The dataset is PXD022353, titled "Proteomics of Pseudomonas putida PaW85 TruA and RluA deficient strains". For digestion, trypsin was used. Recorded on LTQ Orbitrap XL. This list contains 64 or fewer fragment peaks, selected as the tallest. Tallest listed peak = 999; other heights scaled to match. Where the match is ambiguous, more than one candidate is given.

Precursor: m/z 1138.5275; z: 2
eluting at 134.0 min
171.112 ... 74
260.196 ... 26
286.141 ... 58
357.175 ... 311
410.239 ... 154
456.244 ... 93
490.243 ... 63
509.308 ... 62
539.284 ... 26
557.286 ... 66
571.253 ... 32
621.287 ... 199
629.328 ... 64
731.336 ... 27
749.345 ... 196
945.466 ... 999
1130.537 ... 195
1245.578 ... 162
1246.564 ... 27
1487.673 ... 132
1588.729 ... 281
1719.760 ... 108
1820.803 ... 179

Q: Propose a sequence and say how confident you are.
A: AVADVTMTNQDGQPVQMDDLK
ID confidence: secure, 99%

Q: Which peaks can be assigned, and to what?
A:
171.112,b2
260.196,y2
286.141,VAD internal
357.175,b4
456.244,b5
490.243,y4
539.284,b6-H2O
557.286,b6
571.253,PVQMD internal
621.287,y5
731.336,y6-H2O
749.345,y6
945.466,y8
1130.537,y10
1245.578,y11
1487.673,y13
1588.729,y14
1719.760,y15
1820.803,y16